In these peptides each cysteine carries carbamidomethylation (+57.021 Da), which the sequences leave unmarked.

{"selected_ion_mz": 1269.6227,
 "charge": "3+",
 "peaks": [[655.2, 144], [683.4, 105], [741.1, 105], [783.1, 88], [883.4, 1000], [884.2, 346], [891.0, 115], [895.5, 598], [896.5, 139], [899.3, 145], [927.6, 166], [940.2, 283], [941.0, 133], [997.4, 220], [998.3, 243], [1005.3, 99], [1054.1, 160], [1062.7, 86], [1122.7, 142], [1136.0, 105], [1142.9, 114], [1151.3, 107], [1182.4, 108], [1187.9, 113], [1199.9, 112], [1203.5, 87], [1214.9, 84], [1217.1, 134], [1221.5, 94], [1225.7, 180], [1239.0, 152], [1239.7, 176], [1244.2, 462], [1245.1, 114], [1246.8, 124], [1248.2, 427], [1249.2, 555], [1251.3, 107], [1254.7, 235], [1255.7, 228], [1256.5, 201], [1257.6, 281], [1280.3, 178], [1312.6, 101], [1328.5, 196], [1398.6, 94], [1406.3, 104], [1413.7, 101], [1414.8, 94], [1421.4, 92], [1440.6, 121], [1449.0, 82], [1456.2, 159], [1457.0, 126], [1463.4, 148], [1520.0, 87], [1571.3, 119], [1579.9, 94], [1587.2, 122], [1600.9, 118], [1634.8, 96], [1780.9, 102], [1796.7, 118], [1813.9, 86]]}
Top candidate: none found
Precursor neutral mass: 3805.846 Da

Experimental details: Sample: Homo sapiens. Sample conditions: strain: BT474; material: isolated integrin-associated adhesion complexes. The instrument used was LTQ FT. Fragments were measured at unit resolution, so match them within 0.5 m/z.